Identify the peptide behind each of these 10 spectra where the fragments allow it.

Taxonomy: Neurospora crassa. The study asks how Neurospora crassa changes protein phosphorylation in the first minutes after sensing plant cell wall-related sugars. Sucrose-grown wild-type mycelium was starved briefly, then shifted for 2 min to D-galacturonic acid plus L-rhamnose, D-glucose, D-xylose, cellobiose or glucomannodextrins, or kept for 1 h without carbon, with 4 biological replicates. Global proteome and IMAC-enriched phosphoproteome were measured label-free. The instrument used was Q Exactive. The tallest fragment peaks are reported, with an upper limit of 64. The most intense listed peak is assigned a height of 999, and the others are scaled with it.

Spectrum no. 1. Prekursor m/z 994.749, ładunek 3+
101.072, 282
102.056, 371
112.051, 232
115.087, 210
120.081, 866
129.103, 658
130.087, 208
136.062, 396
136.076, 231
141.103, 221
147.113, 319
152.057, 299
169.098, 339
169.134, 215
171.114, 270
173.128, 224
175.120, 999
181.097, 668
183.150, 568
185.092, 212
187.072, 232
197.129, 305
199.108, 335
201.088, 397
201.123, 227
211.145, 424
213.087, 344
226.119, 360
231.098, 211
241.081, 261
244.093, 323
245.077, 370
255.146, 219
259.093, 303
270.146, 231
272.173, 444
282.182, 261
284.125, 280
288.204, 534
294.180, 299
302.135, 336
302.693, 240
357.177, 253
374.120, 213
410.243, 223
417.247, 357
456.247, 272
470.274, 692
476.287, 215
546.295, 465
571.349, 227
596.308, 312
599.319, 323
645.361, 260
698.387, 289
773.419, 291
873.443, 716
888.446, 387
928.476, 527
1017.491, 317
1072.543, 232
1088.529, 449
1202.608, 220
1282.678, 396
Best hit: no reliable match

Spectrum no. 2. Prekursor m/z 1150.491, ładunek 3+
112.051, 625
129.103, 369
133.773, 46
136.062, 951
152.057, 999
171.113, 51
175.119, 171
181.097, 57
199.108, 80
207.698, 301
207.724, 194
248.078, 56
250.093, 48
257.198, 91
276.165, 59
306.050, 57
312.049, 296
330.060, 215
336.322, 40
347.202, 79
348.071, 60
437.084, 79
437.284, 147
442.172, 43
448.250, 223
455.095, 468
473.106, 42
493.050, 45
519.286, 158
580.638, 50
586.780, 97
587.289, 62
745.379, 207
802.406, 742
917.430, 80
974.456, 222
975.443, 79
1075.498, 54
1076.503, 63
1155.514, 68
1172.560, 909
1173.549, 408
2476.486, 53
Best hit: none found

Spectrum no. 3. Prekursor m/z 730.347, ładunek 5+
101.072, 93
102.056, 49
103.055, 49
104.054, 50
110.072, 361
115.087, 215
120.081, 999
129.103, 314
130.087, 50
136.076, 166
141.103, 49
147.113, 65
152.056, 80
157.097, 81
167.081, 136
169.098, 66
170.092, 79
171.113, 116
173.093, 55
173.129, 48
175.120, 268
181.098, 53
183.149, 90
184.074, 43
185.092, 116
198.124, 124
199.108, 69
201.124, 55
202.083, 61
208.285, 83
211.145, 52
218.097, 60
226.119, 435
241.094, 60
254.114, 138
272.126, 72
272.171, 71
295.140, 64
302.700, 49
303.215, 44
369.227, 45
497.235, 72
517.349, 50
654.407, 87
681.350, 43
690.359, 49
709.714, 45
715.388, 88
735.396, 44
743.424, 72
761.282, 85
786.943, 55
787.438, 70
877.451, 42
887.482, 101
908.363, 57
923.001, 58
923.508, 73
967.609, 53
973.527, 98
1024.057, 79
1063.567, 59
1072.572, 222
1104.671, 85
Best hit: no peptide assigned

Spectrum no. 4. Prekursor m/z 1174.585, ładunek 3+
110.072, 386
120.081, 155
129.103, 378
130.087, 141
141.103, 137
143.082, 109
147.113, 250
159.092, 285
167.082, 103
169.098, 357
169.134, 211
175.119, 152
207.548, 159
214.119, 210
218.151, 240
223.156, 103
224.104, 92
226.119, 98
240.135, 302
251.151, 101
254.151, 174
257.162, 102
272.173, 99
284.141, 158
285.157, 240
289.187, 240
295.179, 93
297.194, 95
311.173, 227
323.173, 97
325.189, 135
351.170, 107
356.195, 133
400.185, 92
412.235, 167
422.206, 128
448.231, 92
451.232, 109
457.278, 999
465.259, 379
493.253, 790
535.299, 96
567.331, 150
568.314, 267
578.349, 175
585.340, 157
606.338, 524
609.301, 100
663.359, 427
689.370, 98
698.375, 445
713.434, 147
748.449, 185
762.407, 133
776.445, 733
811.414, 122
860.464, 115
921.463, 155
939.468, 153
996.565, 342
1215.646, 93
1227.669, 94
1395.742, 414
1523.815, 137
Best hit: not identified

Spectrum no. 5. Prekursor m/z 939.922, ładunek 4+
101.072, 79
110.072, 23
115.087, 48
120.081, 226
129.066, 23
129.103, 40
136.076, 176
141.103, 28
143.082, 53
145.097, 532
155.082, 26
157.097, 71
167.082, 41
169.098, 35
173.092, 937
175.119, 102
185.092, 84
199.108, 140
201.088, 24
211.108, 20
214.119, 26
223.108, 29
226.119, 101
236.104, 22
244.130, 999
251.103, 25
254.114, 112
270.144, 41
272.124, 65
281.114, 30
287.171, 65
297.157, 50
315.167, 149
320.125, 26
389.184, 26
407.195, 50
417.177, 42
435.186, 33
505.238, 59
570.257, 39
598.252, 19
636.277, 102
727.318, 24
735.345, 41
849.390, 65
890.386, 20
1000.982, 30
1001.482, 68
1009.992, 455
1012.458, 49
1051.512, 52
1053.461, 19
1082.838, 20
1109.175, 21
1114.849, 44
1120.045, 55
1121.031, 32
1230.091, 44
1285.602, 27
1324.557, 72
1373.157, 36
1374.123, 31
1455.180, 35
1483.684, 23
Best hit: unidentified

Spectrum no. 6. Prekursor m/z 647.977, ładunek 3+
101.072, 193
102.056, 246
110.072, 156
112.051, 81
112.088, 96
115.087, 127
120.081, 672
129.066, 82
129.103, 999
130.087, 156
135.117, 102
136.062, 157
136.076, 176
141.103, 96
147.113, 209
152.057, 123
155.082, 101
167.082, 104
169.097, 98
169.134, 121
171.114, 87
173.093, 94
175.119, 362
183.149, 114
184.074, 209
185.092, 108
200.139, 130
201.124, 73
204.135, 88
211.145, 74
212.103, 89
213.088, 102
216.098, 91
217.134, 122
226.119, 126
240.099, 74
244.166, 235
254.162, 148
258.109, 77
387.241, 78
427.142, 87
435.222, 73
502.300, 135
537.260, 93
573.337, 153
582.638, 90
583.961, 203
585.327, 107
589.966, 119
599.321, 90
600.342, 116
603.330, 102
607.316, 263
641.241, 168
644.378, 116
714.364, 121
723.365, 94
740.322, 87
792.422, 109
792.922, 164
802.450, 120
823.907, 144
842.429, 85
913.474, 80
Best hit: not identified

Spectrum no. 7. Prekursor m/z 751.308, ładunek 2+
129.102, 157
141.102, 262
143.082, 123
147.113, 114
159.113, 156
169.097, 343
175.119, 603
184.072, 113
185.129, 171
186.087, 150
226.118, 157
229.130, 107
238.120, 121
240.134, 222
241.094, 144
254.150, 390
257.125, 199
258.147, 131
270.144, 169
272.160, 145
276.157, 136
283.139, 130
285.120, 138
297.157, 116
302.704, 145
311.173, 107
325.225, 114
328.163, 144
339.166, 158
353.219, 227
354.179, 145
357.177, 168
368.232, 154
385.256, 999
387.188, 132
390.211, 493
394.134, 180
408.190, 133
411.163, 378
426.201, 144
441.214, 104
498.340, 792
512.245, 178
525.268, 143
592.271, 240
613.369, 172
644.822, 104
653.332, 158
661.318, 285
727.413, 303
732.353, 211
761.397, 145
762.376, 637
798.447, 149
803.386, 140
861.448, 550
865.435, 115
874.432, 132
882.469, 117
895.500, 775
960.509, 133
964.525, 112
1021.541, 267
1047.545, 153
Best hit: S[Phospho]NTGS[Phospho]PANDLPLR 95%; alternatively SNT[Phospho]GS[Phospho]PANDLPLR 5%
Fragment matches (best match):
y1	175.119
b2-H3PO4	184.072
int. PAN	283.139
b3-H3PO4	285.120
y3-NH3	368.232
y3	385.256
y4	498.340
y5	613.369
y6	727.413
y7	798.447
y8	895.500
y9-H3PO4	964.525
y10-H3PO4	1021.541

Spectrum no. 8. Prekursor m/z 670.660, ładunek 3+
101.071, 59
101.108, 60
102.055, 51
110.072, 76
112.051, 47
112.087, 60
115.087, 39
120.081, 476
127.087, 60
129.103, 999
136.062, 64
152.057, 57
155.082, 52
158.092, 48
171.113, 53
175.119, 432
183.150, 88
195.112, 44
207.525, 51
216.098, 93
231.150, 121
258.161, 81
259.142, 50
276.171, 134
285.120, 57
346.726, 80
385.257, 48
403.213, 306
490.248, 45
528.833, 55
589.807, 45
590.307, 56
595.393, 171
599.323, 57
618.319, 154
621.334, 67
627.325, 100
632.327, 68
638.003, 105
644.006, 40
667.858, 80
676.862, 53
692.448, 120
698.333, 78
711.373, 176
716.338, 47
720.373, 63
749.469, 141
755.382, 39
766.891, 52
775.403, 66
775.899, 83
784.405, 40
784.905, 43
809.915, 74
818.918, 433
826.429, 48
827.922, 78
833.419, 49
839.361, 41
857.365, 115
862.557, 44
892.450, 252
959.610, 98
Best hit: KFSQSVGPGAVRPES[Phospho]PMR 60%; alternatively KFSQS[Phospho]VGPGAVRPESPMR 35%; alternatively KFS[Phospho]QSVGPGAVRPESPMR 5%
Fragment matches (best match):
imm. Q	101.071
a1	101.108
imm. E	102.055
imm. R-NH3	112.087
imm. F	120.081
int. GP-CO	127.087
int. GP	155.082
y1-NH3	158.092
int. AV	171.113
y1	175.119
int. SQ	216.098
b2-H2O	258.161
b2-NH3	259.142
b2	276.171
y3	403.213
y11-H3PO4 2+	589.807
y11-H3PO4 2+ 13C	590.307
b12-NH3 2+	599.323
y12-H3PO4 2+	618.319
prec-H3PO4 3+	638.003
y13-H3PO4 2+	667.858
y6-H3PO4	698.333
y14-H3PO4 2+	711.373
b15-H3PO4 2+	755.382
y15-H3PO4 2+	775.403
y15-H3PO4 2+ 13C	775.899
y16-H3PO4 2+	818.918
y17-H3PO4 2+	892.450

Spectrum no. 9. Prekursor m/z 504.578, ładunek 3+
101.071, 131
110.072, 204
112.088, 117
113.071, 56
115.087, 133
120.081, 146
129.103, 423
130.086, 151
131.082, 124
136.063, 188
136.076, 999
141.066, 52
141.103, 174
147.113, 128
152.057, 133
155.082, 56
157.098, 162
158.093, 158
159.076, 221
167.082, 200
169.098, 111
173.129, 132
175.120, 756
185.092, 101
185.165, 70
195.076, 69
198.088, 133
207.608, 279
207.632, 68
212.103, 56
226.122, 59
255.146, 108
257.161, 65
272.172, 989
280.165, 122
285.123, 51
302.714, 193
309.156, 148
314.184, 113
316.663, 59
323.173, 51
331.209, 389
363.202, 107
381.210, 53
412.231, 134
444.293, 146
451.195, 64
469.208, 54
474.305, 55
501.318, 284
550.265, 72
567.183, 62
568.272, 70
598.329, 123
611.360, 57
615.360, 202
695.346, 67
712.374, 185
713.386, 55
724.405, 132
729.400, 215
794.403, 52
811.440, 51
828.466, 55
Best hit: TT[Phospho]SNTVVNNGLGVR 40%; alternatively TTS[Phospho]NTVVNNGLGVR 25%; alternatively T[Phospho]TSNTVVNNGLGVR 25%; alternatively TTSNT[Phospho]VVNNGLGVR 5%
Fragment matches (best match):
imm. R-NH3	112.088
y1-NH3	158.093
y1	175.120
b2-H3PO4	185.092
y2-NH3	257.161
y3-NH3	314.184
y3	331.209
y4	444.293
y5	501.318
b5-H2O	567.183
y6-NH3	598.329
y6	615.360
y7-NH3	712.374
y7-NH3 13C	713.386
y7	729.400
y8-NH3	811.440
y8	828.466

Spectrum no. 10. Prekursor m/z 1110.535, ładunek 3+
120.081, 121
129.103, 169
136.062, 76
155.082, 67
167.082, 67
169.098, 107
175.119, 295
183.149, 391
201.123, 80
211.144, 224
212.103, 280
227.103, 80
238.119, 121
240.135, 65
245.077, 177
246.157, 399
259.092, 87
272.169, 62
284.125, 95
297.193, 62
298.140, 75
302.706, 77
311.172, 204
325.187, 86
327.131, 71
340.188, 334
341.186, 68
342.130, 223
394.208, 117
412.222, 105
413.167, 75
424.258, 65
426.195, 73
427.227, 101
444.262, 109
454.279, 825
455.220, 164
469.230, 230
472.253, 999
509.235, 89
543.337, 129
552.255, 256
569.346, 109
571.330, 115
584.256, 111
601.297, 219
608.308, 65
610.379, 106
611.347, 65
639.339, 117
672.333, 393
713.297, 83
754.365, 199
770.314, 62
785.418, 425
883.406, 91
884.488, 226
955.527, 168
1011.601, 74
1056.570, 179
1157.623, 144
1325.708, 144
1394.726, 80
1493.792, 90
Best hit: no reliable match